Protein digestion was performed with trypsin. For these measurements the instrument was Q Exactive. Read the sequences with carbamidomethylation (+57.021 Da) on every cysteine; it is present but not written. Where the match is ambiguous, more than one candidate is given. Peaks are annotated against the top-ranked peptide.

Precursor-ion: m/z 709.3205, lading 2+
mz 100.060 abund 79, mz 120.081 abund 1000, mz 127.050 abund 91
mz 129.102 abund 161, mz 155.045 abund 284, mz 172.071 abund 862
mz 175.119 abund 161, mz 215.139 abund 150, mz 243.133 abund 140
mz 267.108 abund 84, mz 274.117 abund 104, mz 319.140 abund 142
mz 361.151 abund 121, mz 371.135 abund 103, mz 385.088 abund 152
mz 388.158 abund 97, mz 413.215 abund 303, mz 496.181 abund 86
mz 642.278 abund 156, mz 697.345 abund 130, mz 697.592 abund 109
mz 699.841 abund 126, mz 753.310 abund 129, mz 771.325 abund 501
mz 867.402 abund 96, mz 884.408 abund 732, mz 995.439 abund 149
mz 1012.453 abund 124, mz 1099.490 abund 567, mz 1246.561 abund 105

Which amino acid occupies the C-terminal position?
K, lysine.

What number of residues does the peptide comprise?
Its length is 12 residues.

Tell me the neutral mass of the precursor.
1416.626 Da; that is (m/z − 1.00728) times 2.

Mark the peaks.
y3 +HEK 413.215; y5 +ND 642.278; y6 +E 771.325; y7 +L 884.408; y8 +Q 1012.453; y9 +S 1099.490; y10 +F 1246.561; b2 +GN 172.071; b3 +F 319.140; y1-H2O 129.102; y6-H2O 753.310; y7-NH3 867.402; y8-NH3 995.439; b2-NH3 155.045; b4-H2O 388.158; internal LE-CO 215.139; internal LE 243.133; internal HE 267.108; internal ENDH 496.181; imm. F 120.081

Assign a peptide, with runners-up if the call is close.
GNFSQLENDHEK 0.99

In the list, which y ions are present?
y3, y5, y6, y7, y8, y9 and y10.

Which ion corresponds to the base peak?
m/z 120.081 = imm. F; the immonium ion of phenylalanine.

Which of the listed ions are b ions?
b2 and b3.

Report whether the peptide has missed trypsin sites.
No missed sites.